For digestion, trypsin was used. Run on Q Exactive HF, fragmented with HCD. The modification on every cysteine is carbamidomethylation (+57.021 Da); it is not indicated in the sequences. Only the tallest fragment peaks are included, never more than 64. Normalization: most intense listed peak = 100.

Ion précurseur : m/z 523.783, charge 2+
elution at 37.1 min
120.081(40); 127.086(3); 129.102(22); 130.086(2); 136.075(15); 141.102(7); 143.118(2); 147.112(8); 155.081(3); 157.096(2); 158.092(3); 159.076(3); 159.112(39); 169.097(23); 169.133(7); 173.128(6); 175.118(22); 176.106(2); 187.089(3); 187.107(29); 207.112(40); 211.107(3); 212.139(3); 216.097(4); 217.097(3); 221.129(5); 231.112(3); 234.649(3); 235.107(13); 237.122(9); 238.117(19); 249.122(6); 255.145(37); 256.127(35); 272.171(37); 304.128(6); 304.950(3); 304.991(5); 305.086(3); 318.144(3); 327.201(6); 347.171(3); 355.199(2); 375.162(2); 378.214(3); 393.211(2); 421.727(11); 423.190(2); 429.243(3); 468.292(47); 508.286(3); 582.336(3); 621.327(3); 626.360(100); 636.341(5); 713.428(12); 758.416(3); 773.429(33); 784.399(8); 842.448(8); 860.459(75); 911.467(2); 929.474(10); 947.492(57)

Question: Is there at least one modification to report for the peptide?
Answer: No, there is none to report.

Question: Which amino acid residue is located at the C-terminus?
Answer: Residue: arginine (R).

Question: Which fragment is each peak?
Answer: {"y1 +R": 175.118, "y2 +P": 272.171, "y4 +PV": 468.292, "y6 +TG": 626.360, "y7 +F": 773.429, "y8 +S": 860.459, "y9 +S": 947.492, "b2 +VS": 187.107, "y1-NH3": 158.092, "y2-NH3": 255.145, "y5-NH3": 508.286, "y7-H2O^2": 378.214, "y8-H2O": 842.448, "y8-H2O^2": 421.727, "y9-H2O": 929.474, "b2-H2O": 169.097, "b3-H2O": 256.127, "a2": 159.112, "internal-GP-CO": 127.086, "internal-GP": 155.081, "internal-TG": 159.076, "internal-SF-CO": 207.112, "internal-SF-H2O": 217.097, "internal-FT-CO": 221.129, "internal-FT-H2O": 231.112, "internal-SF": 235.107, "internal-FT": 249.122, "internal-TGPV": 355.199, "immonium F": 120.081}

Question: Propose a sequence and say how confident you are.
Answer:
1) VSSFTGPVPR - firm

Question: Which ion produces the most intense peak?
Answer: At m/z 626.360 the ion is y6, which denotes the last 6 residues (TGPVPR), charge 1+.